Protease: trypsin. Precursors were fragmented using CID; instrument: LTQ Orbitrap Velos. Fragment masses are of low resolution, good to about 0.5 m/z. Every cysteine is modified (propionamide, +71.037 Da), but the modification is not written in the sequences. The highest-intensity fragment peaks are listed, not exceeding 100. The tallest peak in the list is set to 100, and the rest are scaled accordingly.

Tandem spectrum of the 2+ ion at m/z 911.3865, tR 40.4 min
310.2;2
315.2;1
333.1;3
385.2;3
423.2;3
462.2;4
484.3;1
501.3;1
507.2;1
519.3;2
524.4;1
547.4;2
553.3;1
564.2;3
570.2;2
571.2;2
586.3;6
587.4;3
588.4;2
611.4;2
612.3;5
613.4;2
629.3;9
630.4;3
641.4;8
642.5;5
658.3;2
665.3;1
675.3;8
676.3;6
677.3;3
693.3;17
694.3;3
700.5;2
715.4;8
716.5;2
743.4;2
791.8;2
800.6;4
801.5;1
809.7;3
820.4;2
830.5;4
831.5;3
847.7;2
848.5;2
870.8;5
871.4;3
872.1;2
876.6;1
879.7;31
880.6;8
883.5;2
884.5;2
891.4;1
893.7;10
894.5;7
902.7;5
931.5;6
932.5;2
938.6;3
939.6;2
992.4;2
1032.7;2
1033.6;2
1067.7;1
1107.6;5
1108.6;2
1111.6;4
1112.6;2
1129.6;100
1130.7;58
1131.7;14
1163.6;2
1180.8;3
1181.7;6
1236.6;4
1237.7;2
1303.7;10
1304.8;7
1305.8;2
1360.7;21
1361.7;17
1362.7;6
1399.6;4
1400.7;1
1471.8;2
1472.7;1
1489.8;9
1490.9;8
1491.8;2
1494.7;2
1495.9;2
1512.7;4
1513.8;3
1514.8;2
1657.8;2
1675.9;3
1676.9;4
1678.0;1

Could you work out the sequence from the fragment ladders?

Neutral mass 1820.758 Da (precursor m/z 911.3865, 2+).

y ladder (C-terminus first), start = water + proton (19.018):
y2 310.2: +291.2 = possibly K/Q + Y (order not shown)
y3 423.2: +113.0 = L/I
y4 586.3: +163.1 = Y
y5 715.4: +129.1 = E
y6 830.5: +115.1 = D
y7 931.5: +101.0 = T
y8 1032.7: +101.2 = T
y9 1129.6: +96.9 = P
y10 1303.7: +174.1 = C(+71.04)
y11 1360.7: +57.0 = G
y12 1489.8: +129.1 = E
Taking the last y ion from MH+ leaves 332.0 = a stretch that the mass alone does not identify

The b-ion series, read from the N-terminus, with a start of 1.007 (one proton):
b(n) 333.1: +332.1 = a stretch that the mass alone does not identify
b(n) 462.2: +129.1 = E
b(n) 693.3: +231.1 = possibly C(+71.04) + G (order not shown)
b(n) 1107.6: +414.3 = a stretch that the mass alone does not identify
b(n) 1236.6: +129.0 = E
b(n) 1399.6: +163.0 = Y
b(n) 1512.7: +113.1 = L/I
b(n) 1675.9: +163.2 = Y
Delta (MH+ - H2O - last b): 127.9 = K/Q

Putting the steps together: [332.1 Da]EGCPTTDEYLY(K/Q). This is not a full sequence. Mass does not tell L from I, so L stands for either.

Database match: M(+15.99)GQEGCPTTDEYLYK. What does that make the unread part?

M(+15.99)GQ weighs 332.115, for the gap of 332.1.
Whole peptide: calculated 1820.760 Da, measured 1820.758.

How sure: 99%
Labelled peaks: 1129.6: y9+ | 1130.7: y9+ M+1 | 1360.7: y11+ | 1361.7: y11+ M+1 | 693.3: b6+ | 1303.7: y10+ | 1489.8: y12+ | 715.4: y5+ | 675.3: b6-H2O+ | 1490.9: y12+ M+1 | 1304.8: y10+ M+1 | 931.5: y7+ | 586.3: y4+ | 902.7: parent-H2O++ | 1107.6: b10+ | 830.5: y6+ | 1512.7: b13+ | 1236.6: b11+ | 1399.6: b12+ | 462.2: b4+ | 1111.6: y9-H2O+ | 1675.9: b14+ | 1513.8: b13+ M+1 | 694.3: b6+ M+1 | 423.2: y3+ | 587.4: y4+ M+1 | 831.5: y6+ M+1 | 333.1: b3+ | 310.2: y2+ | 1108.6: b10+ M+1 | 1032.7: y8+ | 932.5: y7+ M+1 | 716.5: y5+ M+1 | 1237.7: b11+ M+1 | 1400.7: b12+ M+1